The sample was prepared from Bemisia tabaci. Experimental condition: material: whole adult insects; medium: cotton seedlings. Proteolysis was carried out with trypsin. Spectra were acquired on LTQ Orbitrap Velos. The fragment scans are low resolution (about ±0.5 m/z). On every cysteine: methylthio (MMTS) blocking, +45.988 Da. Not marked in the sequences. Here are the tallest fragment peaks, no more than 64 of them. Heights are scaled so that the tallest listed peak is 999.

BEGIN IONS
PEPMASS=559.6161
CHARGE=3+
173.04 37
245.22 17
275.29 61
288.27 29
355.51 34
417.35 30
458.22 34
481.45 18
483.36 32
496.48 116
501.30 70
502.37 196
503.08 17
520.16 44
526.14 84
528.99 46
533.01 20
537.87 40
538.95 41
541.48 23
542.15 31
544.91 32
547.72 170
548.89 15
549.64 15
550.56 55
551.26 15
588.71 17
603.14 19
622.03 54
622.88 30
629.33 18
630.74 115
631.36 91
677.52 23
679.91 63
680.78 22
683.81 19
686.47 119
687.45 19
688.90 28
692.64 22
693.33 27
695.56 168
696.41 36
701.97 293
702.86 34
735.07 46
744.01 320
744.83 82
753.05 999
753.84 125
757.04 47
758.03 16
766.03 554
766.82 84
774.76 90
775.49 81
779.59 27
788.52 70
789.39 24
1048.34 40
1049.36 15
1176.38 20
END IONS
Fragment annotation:
m/z 173.04: b2
m/z 275.29: y2
m/z 288.27: b3
m/z 483.36: y4-18
m/z 496.48: y13-18^3
m/z 501.30: y4
m/z 502.37: y13^3
m/z 526.14: y14^3
m/z 537.87: y9^2
m/z 630.74: y11^2
m/z 686.47: y12-18^2
m/z 695.56: y12^2
m/z 701.97: b13^2
m/z 744.01: y13-18^2
m/z 753.05: y13^2
m/z 766.03: b14^2
m/z 788.52: y14^2
m/z 1048.34: b10
m/z 1049.36: b10 M+1
m/z 1176.38: b11
Possible peptides:
  TADEGEKTSEKPEKK 0.99
Mods: none
Calculated mass: 1675.8265 Da
Backbone bonds with an ion: 9 of 14
Protein match: Uncharacterized protein (BEMITA_LOCUS14304, A0A9P0CFS5)
Position in protein: 114-128
Neutral mass: 1675.826 Da